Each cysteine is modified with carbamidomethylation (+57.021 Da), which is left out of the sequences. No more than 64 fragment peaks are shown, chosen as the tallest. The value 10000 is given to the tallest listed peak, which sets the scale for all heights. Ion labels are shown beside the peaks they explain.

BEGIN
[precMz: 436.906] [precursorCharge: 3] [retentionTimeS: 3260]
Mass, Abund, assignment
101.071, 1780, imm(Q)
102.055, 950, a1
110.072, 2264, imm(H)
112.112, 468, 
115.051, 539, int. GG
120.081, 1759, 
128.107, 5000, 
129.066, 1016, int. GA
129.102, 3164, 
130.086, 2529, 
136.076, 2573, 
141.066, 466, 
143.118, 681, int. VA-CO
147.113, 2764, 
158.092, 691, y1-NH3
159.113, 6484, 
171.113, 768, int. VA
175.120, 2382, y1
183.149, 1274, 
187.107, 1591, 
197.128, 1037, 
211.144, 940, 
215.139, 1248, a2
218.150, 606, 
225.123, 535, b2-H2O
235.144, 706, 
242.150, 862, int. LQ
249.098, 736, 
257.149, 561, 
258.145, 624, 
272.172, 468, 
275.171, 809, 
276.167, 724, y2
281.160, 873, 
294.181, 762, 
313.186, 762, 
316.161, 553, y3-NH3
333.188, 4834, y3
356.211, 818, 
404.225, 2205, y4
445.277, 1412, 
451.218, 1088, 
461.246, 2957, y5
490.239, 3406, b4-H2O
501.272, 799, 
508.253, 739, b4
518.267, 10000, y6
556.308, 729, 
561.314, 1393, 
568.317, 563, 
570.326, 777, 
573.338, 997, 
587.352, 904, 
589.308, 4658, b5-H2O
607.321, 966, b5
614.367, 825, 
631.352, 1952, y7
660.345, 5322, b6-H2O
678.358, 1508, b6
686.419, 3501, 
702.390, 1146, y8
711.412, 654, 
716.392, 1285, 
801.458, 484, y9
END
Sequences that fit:
#1 ELQHVALGGAGTR (99%)
Modifications: none | Calculated mass: 1307.6946 Da | Bonds covered: 9 of 12 | Neutral mass: 1307.696 Da | Residues the ladder does not order: E1-H4

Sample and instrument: Source organism: Mus musculus. The sample: material: whole brain lysate immunoprecipitate; treatment: anti-Gαo IP, GTPγS; dose: 100 µM nucleotide; extract: gel plug in-gel tryptic digest. The protease here was trypsin. The mass spectrometer used for acquisition was Q Exactive Plus.